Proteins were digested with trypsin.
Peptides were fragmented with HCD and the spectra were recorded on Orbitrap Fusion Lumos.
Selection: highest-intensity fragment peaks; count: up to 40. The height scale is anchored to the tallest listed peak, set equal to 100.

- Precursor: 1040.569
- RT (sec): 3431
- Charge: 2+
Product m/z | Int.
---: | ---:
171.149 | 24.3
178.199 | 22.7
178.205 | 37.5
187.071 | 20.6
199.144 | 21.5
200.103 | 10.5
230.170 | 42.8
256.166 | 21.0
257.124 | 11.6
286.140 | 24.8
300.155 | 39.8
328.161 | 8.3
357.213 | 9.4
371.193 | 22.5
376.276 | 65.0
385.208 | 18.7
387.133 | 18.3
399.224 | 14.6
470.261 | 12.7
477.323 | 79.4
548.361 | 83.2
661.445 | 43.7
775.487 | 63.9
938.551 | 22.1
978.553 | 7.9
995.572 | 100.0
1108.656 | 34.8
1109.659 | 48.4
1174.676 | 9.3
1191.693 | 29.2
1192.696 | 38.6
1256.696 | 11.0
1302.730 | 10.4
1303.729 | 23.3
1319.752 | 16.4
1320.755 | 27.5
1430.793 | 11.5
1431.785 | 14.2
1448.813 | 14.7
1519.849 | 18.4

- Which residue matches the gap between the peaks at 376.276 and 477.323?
  Taking the difference yields 101.047, in agreement with threonine (T), residue mass 101.048.

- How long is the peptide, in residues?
  Length: 17 residues.

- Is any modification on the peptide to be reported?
  Yes, it carries oxidation on M9 and a TMT 6/10/11-plex tag on K17.

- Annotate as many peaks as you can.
  y1 +K[+229.1629] = 376.276, y2 +T = 477.323, y3 +A = 548.361, y4 +L = 661.445, y5 +N = 775.487, y6 +Y = 938.551, y7 +G = 995.572, y8 +I = 1108.656, b2 +VV = 199.144, b3 +G = 256.166, b4 +E = 385.208, y7-NH3 = 978.553, y9-CH4SO = 1191.693, y10-CH4SO = 1319.752, a2 = 171.149, a4 = 357.213, int GE = 187.071, int AQ = 200.103, int QQ = 257.124, int VGE = 286.140, int GEL = 300.155, int AQQ = 328.161, int GELA = 371.193, int VGEL = 399.224, cleaved tag = 230.170, y9-CH4SO 13C = 1192.696

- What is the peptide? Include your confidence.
  VVGELAQQM[+15.9949]IGYNLATK[+229.1629]
P(correct): 0.99
Other possibilities: none close